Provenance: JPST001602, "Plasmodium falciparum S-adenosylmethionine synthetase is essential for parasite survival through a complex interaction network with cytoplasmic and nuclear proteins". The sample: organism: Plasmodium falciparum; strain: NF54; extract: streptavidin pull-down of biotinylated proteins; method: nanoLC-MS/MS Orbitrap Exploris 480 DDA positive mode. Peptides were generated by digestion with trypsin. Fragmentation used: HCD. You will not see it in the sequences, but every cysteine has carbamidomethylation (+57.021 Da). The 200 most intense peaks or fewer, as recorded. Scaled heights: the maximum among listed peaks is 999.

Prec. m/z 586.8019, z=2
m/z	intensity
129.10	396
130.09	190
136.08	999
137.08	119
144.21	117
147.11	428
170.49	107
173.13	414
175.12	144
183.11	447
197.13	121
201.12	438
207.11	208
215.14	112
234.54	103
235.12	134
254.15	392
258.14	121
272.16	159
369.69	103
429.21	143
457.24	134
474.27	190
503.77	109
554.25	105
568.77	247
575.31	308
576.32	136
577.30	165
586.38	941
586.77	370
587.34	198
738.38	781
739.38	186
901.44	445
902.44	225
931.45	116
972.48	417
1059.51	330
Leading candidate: LSAYYTNNVK (99%)
Mods: none | Elemental formula: C53H81N13O17 | Calculated monoisotopic mass: 1171.5873 Da | Bonds covered: 7 of 9 | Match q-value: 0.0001 | Residues the ladder does not order: N7-V9
Fragment ions: 129.10 = y1-H2O; 130.09 = y1-NH3; 136.08 = Imm-Y; 137.08 = Imm-Y 13C; 147.11 = y1; 173.13 = a2; 183.11 = b2-H2O; 201.12 = b2; 254.15 = b3-H2O; 272.16 = b3; 369.69 = y6^2; 429.21 = int(TNNV); 457.24 = y4-NH3; 474.27 = y4; 575.31 = y5; 576.32 = y5 13C; 738.38 = y6; 739.38 = y6 13C; 901.44 = y7; 972.48 = y8; 1059.51 = y9